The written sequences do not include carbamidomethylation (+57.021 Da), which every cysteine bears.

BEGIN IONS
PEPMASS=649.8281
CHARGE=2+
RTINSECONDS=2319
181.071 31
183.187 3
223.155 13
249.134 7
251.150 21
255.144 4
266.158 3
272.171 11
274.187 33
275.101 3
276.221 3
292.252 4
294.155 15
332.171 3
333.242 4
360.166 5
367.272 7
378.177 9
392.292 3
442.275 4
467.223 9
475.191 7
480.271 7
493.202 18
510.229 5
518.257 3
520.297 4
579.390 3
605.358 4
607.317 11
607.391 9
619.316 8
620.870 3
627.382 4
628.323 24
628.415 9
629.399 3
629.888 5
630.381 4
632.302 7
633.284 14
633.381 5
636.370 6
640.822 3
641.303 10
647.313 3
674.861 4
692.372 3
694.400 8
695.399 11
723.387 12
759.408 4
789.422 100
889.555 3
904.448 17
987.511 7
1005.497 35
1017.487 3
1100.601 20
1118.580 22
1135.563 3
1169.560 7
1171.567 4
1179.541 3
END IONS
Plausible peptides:
1) [Carbamyl]-HLTDPSYGIPR - 0.99
Monoisotopic mass: 1297.6415 Da; Cleavages seen: 7 of 10; Protein match: DNA-directed RNA polymerase I subunit RPA2 (POLR1B, Q9H9Y6); Measured neutral mass: 1297.642 Da; Order taken from the database: S6-Y7, G8-I9, P10-R11
Assigned peaks:
y2 +PR 272.171
y4 +GI 442.275
y6 +SY 692.372
y7 +P 789.422
y8 +D 904.448
y9 +T 1005.497
y10 +L 1118.580
b1 +[Carbamyl]-H 181.071
b2 +L 294.155
b4 +TD 510.229
y2-NH3 255.144
a2 266.158
prec-H2O^2 640.822
int PSYGI 518.257

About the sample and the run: Taxon: Homo sapiens. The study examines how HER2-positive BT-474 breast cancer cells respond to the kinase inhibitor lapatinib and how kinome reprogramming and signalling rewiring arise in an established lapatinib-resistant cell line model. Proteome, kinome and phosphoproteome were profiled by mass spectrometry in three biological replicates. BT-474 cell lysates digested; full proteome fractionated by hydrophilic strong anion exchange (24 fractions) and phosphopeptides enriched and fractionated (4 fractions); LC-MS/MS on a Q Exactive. The sample: strain: BT-474; material: cultured breast cancer cells; extract: full proteome, hydrophilic strong anion exchange fractionation; fraction: 7. Digest: trypsin. Dissociation method: HCD.